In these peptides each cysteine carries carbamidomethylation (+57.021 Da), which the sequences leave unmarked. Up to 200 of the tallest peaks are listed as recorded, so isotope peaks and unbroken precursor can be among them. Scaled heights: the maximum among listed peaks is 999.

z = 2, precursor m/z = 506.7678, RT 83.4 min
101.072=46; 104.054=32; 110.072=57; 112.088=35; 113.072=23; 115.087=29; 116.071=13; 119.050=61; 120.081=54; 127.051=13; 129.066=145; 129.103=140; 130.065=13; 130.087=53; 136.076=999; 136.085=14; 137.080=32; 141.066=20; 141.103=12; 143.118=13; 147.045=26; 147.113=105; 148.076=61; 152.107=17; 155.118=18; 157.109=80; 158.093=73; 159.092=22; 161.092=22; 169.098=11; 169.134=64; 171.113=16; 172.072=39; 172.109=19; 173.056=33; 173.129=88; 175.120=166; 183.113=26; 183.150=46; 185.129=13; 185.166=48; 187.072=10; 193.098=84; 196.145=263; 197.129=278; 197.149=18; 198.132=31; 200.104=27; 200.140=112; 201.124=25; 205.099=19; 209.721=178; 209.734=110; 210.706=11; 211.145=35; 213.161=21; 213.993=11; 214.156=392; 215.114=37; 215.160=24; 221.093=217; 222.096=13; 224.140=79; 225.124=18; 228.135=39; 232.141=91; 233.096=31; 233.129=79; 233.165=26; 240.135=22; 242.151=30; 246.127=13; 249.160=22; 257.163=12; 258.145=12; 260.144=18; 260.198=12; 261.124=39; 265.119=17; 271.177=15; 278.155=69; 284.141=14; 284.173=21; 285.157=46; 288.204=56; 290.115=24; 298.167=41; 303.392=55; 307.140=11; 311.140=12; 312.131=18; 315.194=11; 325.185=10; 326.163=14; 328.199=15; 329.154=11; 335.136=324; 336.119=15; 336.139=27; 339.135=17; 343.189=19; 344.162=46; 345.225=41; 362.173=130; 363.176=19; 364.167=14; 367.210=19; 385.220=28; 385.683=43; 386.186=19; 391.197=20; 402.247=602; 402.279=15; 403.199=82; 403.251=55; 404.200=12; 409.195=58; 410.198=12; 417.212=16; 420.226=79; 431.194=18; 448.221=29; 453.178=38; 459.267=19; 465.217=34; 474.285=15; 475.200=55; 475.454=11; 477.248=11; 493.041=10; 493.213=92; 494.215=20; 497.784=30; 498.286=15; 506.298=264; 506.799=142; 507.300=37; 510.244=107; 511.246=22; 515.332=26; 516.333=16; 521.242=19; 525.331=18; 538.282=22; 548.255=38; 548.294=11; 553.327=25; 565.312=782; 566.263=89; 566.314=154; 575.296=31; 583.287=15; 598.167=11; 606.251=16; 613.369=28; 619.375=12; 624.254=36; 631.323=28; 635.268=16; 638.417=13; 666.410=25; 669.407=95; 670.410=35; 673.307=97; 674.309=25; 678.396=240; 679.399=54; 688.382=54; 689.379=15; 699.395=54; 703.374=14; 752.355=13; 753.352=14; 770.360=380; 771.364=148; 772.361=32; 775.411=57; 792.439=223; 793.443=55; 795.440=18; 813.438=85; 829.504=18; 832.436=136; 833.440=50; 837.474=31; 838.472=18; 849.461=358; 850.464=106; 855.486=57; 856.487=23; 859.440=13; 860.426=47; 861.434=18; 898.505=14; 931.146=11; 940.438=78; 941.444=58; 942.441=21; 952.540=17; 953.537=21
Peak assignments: 175.120 = y(1) +R | 232.141 = y(2) +G | 345.225 = y(3) +L | 402.247 = y(4) +G | 565.312 = y(5) +Y | 678.396 = y(6) +L | 792.439 = y(7) +N | 849.461 = y(8) +G | 221.093 = b(2) +YG | 335.136 = b(3) +N | 448.221 = b(4) +L | 157.109 = y(1)-H2O | 158.093 = y(1)-NH3 | 215.114 = y(2)-NH3 | 328.199 = y(3)-NH3 | 385.220 = y(4)-NH3 | 775.411 = y(7)-NH3 | 832.436 = y(8)-NH3 | 431.194 = b(4)-NH3 | 193.098 = a(2) | 307.140 = a(3) | 420.226 = a(4) | 143.118 = int GL-CO | 171.113 = int GL | 172.072 = int GN | 200.140 = int NL-CO | 228.135 = int NL | 285.157 = int GNL | 391.197 = int NLY | 112.088 = imm R-NH3 | 136.076 = imm Y | 137.080 = imm Y+i | 222.096 = b(2)+i | 336.139 = b(3)+i | 403.251 = y(4)+i | 566.314 = y(5)+i | 679.399 = y(6)+i | 793.443 = y(7)+i | 833.440 = y(8)-NH3+i | 850.464 = y(8)+i
Top candidate: YGNLYGLGR (confident)
Chemical formula: C46H69N13O13
Calculated monoisotopic mass: 1011.5138 Da
Matched intensity: 44%
Backbone bonds with an ion: 8 of 8
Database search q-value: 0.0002
Observed mass: 1011.521 Da
Order not shown by the fragments: none
Another precursor seems to contribute: QIPYTMMK, 2+, precursor 506.26. Ions: 147.113 = y(1) | 242.151 = b(2) | 278.155 = y(2) | 409.195 = y(3) | 510.244 = y(4) | 673.307 = y(5) | 770.360 = y(6)

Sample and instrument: Sample species: Drosophila melanogaster. The digest was prepared with trypsin. The fragmentation method was HCD.